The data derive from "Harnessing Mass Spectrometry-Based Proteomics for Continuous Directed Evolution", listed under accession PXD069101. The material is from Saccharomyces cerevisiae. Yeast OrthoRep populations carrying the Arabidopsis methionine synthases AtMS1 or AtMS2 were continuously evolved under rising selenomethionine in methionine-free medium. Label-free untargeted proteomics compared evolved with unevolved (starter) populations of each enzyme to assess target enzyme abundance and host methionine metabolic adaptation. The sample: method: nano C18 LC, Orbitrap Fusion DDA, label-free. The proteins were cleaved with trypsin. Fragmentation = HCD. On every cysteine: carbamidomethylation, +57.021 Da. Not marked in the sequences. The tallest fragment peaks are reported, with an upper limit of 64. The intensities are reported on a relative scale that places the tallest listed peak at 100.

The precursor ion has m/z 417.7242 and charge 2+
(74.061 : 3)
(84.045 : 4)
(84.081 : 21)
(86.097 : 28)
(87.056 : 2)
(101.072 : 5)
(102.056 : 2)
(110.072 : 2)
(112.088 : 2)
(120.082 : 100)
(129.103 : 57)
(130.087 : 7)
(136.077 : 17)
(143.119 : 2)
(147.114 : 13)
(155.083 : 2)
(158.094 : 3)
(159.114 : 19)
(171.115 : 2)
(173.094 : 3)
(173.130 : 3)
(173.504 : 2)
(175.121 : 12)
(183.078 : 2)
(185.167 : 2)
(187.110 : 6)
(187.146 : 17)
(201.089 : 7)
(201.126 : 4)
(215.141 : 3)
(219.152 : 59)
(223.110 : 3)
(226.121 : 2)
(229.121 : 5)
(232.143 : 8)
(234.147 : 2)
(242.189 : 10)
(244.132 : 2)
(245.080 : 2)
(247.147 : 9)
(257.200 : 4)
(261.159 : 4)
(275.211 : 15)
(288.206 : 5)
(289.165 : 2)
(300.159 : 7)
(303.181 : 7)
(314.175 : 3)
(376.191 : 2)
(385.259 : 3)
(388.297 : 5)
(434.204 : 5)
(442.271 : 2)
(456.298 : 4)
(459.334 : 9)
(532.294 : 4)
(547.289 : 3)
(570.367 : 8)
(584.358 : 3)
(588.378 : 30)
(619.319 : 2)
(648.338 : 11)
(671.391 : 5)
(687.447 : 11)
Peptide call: SVTLSDGR, 99%
Chemical formula: C33H59N11O14
Theoretical neutral mass: 833.4243 Da
Bonds covered: 5 of 7
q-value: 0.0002
Species: Saccharomyces cerevisiae
Measured neutral mass: 833.434 Da
Residues the ladder does not order: S1-V2, S5-D6
Annotation:
(74.061 : 3) <T immonium>
(84.045 : 4) <none>
(84.081 : 21) <none>
(86.097 : 28) <L/I immonium>
(87.056 : 2) <none>
(101.072 : 5) <none>
(102.056 : 2) <none>
(110.072 : 2) <none>
(112.088 : 2) <R-NH3 immonium>
(120.082 : 100) <none>
(129.103 : 57) <none>
(130.087 : 7) <none>
(136.077 : 17) <none>
(143.119 : 2) <none>
(147.114 : 13) <none>
(155.083 : 2) <none>
(158.094 : 3) <y1-NH3>
(159.114 : 19) <a2>
(171.115 : 2) <none>
(173.094 : 3) <none>
(173.130 : 3) <none>
(173.504 : 2) <none>
(175.121 : 12) <y1>
(183.078 : 2) <none>
(185.167 : 2) <none>
(187.110 : 6) <b2>
(187.146 : 17) <none>
(201.089 : 7) <none>
(201.126 : 4) <none>
(215.141 : 3) <none>
(219.152 : 59) <none>
(223.110 : 3) <none>
(226.121 : 2) <none>
(229.121 : 5) <none>
(232.143 : 8) <y2>
(234.147 : 2) <none>
(242.189 : 10) <none>
(244.132 : 2) <none>
(245.080 : 2) <none>
(247.147 : 9) <none>
(257.200 : 4) <none>
(261.159 : 4) <none>
(275.211 : 15) <none>
(288.206 : 5) <none>
(289.165 : 2) <none>
(300.159 : 7) <none>
(303.181 : 7) <none>
(314.175 : 3) <none>
(376.191 : 2) <none>
(385.259 : 3) <none>
(388.297 : 5) <none>
(434.204 : 5) <y4>
(442.271 : 2) <none>
(456.298 : 4) <none>
(459.334 : 9) <none>
(532.294 : 4) <none>
(547.289 : 3) <y5>
(570.367 : 8) <none>
(584.358 : 3) <none>
(588.378 : 30) <none>
(619.319 : 2) <none>
(648.338 : 11) <y6>
(671.391 : 5) <none>
(687.447 : 11) <none>
Probably co-isolated: FVEALKK [z=2] - y1 147.114, b2 247.147, y2 275.211, b3 376.191, y3 388.297, y4 459.334, y5 588.378, y6 687.447